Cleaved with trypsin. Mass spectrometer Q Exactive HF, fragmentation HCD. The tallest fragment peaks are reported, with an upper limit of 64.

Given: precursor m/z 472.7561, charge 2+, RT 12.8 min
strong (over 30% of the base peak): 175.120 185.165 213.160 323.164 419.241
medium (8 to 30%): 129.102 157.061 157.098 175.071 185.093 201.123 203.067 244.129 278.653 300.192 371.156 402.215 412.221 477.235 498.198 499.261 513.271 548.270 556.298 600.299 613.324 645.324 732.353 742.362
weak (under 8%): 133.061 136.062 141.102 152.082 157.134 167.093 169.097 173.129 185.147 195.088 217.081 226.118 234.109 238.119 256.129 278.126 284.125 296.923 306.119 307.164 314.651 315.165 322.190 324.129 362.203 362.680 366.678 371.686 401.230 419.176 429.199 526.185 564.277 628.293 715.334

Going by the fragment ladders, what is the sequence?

The precursor sits at m/z 472.7561 with charge 2+, so the neutral mass is 943.498 Da.

Take water plus a proton (19.018) as the start and read the y series from the C-terminus:
y1 133.061: +114.043 = N
y2 234.109: +101.048 = T
y3 362.203: +128.094 = K
y4 477.235: +115.032 = D
y5 548.270: +71.035 = A
y6 645.324: +97.054 = P
y7 732.353: +87.029 = S
How far from the last y ion to MH+? 212.15 = possibly L/I + V

Stepping through the b ions from the N-terminus, beginning from a proton (1.007):
b2 213.160: +212.153 = possibly L/I + V
b3 300.192: +87.032 = S

That gives [gap 212.153]SPADKTN; these steps do not settle the rest.

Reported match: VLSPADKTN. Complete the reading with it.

212.153 = VL (calculated 212.152)
Total: 943.497 Da calculated, 943.498 Da from the precursor.

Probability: 99%
Matched peaks: 133.061 y1+, 185.165 a2+, 213.160 b2+, 217.081 y2-NH3+, 234.109 y2+, 238.119 SPA-H2O internal, 256.129 SPA internal, 284.125 PAD internal, 300.192 b3+, 314.651 y6-NH3++, 315.165 ADK internal, 323.164 y6++, 362.203 y3+, 366.678 y7++, 371.156 SPAD internal, 412.221 PADK internal, 477.235 y4+, 513.271 PADKT internal, 548.270 y5+, 628.293 y6-NH3+, 645.324 y6+, 715.334 y7-NH3+, 732.353 y7+